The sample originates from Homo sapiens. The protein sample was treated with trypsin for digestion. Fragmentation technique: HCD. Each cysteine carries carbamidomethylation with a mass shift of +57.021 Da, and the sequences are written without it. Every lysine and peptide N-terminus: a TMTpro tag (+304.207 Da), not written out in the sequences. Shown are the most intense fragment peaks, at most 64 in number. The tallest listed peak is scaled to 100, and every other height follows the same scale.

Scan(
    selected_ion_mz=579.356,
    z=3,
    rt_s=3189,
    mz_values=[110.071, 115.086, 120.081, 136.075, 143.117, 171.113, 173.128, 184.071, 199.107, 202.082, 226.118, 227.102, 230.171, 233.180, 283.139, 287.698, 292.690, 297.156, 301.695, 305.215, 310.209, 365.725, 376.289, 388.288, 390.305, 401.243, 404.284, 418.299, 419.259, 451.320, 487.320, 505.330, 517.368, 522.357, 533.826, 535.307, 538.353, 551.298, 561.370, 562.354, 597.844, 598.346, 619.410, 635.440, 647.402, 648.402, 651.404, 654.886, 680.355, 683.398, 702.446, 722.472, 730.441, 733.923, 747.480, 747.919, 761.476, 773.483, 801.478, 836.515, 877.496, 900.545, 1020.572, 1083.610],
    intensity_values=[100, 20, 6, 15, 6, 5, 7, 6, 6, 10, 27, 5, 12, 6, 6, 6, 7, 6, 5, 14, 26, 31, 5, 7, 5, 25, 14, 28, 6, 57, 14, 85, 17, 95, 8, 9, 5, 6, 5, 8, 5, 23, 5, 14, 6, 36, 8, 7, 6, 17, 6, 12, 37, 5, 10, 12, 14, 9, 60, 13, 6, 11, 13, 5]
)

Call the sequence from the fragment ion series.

The precursor, m/z 579.356 with charge state 3+, has neutral mass 1735.046 Da.

Reading from the C-terminal end, the y series starts at water plus a proton (19.018):
y1 451.320: +432.302 = K(+304.21)
y2 522.357: +71.037 = A
y3 635.440: +113.083 = L/I
y4 722.472: +87.032 = S
y5 836.515: +114.043 = N
Final y -> MH+: 899.54 = unidentified residues

b ladder as read from the N-terminus, with a proton (1.007) as the base:
b1 418.299: +417.292 = L/I with the terminal +304.21
b2 505.330: +87.031 = S
b4 730.441: +225.111 = possibly P + Q (order not shown)
b5 801.478: +71.037 = A
b6 900.545: +99.067 = V

These steps get as far as LS[225.111 Da]AVNSLAK, leaving the gaps open. Read L as L or I.

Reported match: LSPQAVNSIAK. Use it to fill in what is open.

225.111 = PQ (calculated 225.111)
Whole peptide: calculated 1735.049 Da, measured 1735.046.

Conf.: high
Fragment annotation: {"y1": 451.320, "y2": 522.357, "y3": 635.440, "y4": 722.472, "y5": 836.515, "b1": 418.299, "b2": 505.330, "b4": 730.441, "b5": 801.478, "b6": 900.545, "b2-H2O": 487.320, "b8-H2O": 1083.610, "a1": 390.305, "a4": 702.446, "a5": 773.483, "int AV-CO": 143.117, "int AV": 171.113, "int NS-H2O": 184.071, "int NS": 202.082, "int PQ": 226.118, "int PQA": 297.156, "whole tag": 305.215}